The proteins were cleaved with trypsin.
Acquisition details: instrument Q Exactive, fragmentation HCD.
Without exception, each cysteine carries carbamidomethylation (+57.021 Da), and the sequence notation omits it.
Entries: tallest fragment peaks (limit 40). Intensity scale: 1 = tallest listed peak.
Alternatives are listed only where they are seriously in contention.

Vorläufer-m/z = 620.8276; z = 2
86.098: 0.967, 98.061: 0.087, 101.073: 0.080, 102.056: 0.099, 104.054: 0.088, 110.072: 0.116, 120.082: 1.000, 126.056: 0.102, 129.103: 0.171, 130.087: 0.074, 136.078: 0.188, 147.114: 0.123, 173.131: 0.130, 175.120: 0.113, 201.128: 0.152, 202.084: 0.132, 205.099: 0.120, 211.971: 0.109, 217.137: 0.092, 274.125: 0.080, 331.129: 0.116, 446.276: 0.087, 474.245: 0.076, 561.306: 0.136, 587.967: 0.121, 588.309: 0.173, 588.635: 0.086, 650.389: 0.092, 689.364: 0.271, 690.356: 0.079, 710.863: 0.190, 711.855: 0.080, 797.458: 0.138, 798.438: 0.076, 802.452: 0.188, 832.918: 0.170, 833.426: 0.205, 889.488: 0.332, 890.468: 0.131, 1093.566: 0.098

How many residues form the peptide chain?
A total of 11 residues.

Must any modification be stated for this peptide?
None.

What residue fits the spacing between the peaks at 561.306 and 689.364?
A gap of 128.058 fits glutamine (Q), residue mass 128.059.

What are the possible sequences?
FGFSLQDALSR, near certain, 99%

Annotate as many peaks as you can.
86.098  imm. L/I
101.073  imm. Q
120.082  imm. F
175.120  y1
205.099  b2
446.276  y4
561.306  y5
689.364  y6
802.452  y7
889.488  y8
1093.566  y10

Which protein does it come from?
Mediator of DNA damage checkpoint protein 1 (MDC1, Q14676), residues 1979 to 1989.